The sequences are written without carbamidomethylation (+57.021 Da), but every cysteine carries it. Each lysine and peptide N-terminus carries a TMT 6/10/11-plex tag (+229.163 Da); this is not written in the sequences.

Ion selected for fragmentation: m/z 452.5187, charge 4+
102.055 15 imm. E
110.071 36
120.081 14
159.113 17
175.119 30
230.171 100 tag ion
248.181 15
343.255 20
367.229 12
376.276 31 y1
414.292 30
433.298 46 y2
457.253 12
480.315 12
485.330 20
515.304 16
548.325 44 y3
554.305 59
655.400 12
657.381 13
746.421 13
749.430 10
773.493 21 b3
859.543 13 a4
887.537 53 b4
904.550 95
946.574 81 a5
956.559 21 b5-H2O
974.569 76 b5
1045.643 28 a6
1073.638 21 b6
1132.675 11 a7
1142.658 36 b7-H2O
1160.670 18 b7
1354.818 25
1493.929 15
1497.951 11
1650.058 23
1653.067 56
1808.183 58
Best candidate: KGENSVSVDGK, probability 0.99
Mods: only the fixed ones
Formula: C69[13C]12H138N17[15N]3O25
Precursor error: +0.1 ppm
Matched intensity: 49%
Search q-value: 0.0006
Source protein: AP-3 complex subunit delta-1 (AP3D1, O14617)
Protein positions: 1122-1132
Order taken from the database: K1-E3

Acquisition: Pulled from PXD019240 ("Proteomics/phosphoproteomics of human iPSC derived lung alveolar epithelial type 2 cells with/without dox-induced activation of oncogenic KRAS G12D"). Organism(s): Homo sapiens. Sample details: strain: iPSC line with NKX2-1 GFP and SFTPC tdTomato reporters; material: iPSC-derived alveolar epithelial type 2 cells; genotype: doxycycline-inducible KRAS G12D in AAVS1; extract: whole proteome; tmt mix: doxycycline vs vehicle. For digestion, trypsin was used. Tandem mass spectra were obtained on Q Exactive HF-X. Where isotope peaks gave a fragment's charge, it was converted to its singly charged m/z.